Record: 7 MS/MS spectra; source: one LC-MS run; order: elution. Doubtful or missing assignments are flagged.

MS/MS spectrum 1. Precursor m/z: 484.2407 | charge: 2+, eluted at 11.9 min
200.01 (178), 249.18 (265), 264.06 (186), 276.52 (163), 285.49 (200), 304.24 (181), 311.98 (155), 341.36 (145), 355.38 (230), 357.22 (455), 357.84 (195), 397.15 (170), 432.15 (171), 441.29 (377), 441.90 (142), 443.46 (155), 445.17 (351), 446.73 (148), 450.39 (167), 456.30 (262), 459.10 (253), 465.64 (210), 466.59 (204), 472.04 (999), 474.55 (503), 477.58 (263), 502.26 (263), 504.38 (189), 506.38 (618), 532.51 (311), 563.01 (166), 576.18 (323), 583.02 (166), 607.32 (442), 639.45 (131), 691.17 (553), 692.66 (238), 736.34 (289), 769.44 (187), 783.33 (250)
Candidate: M[Oxidation]KC[Carbamidomethyl]SGLQK
Confidence: very weak, 35%
Close rivals: other (moderate, 65%)
Neutral mass: 966.467 Da
Marked peaks:
- b2, 276.52
- y4, 445.17
- y5, 532.51
- y6, 692.66

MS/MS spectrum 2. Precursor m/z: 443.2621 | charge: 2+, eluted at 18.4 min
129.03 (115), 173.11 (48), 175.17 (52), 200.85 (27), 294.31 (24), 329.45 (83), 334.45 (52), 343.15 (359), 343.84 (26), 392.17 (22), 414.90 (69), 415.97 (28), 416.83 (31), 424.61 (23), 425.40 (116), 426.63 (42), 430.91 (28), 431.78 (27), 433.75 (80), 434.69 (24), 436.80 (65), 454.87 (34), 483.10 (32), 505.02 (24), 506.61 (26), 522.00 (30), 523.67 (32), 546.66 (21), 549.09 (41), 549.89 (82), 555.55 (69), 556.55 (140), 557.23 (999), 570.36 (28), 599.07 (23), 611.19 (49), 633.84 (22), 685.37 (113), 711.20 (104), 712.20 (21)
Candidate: AEKPANKK
Confidence: strong, 90%
Formula: C38H68N12O12
Calculated monoisotopic mass: 884.5080 Da
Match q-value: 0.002
Neutral mass: 884.510 Da
Residues the ladder does not order: A1-E2, P4-N6
Marked peaks:
- y1-H2O, 129.03
- a2, 173.11
- y6^2+, 343.15
- y5, 557.23
- b6, 611.19
- y6, 685.37

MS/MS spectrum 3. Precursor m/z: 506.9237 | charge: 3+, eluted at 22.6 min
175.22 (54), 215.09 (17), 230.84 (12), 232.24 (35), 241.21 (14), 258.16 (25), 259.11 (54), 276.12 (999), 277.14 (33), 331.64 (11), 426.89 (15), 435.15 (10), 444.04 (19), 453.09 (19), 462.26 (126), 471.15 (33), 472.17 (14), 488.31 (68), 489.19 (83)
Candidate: unassigned
Neutral mass: 1517.749 Da

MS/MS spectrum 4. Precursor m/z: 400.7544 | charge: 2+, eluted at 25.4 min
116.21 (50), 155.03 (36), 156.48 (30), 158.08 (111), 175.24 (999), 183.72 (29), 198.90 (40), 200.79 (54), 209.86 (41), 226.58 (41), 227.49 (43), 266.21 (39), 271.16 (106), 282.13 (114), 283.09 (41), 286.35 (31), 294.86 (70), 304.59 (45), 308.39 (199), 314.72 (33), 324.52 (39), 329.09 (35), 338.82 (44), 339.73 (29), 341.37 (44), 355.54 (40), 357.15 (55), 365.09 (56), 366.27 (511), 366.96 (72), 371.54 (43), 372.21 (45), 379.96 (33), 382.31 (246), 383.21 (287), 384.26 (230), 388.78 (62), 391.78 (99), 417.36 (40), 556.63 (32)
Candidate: AKALLER
Confidence: very weak, 25%
Close rivals: GVKVLER (very weak, 15%); other (weak, 60%)
More than one sequence is compatible with the scan.
Neutral mass: 799.494 Da
Marked peaks for the leading candidate:
- y1-NH3, 158.08
- y1, 175.24
- b3, 271.16
- b4-H2O, 366.27
- parent-H2O^2+, 391.78
- y3, 417.36

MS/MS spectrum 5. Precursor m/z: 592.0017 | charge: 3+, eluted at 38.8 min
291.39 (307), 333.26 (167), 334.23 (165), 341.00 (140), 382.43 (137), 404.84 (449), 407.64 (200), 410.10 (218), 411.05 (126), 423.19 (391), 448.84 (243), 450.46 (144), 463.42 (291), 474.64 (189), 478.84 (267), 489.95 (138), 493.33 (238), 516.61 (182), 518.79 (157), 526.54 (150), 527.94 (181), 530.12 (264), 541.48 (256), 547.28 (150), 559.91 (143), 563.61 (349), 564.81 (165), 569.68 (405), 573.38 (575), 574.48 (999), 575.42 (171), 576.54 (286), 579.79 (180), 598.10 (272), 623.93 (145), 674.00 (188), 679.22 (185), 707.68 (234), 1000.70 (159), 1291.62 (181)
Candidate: none found
Neutral mass: 1772.983 Da

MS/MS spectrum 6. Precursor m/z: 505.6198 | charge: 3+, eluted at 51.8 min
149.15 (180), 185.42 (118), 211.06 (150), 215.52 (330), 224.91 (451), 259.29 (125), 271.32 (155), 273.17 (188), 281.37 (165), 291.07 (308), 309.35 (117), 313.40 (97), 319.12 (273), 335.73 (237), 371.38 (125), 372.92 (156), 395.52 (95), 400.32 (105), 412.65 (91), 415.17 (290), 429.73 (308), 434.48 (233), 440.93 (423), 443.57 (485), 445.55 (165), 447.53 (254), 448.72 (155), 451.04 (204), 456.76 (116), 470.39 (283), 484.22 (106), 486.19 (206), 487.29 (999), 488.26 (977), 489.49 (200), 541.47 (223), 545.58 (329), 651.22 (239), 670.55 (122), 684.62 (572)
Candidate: no peptide assigned
Neutral mass: 1513.838 Da

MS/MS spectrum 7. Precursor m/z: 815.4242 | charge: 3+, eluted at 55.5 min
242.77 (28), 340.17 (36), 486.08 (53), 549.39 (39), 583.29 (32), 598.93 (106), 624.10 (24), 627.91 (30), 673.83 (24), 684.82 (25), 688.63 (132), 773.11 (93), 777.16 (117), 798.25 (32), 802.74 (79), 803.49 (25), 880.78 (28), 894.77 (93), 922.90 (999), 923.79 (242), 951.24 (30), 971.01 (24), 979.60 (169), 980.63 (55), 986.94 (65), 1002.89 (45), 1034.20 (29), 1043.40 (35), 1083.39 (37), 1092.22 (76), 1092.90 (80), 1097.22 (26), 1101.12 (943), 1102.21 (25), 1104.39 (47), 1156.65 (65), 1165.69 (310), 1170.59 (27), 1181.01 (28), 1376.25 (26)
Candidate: NEQNAARDVAHFGPHLKELGLK
Confidence: moderate, 65%
Close rivals: DAGIEIGVTGAIKVDHNYLTNDK via the M+1 peak (very weak, 5%); other (very weak, 30%)
More than one sequence is compatible with the scan.
Neutral mass: 2443.251 Da
Marked peaks for the leading candidate:
- b4, 486.08
- y12^2+, 688.63
- y14^2+, 773.11
- y18-H2O^2+, 971.01
- y20-H2O^2+, 1092.22
- b20^2+ or y20-NH3^2+, 1092.90
- y20^2+, 1101.12
- y21-H2O^2+, 1156.65
- y21^2+, 1165.69

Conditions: The digesting enzyme was trypsin. Fragmentation by CID; spectra measured on LTQ Orbitrap. MS2 resolution: low (0.5 m/z tolerance).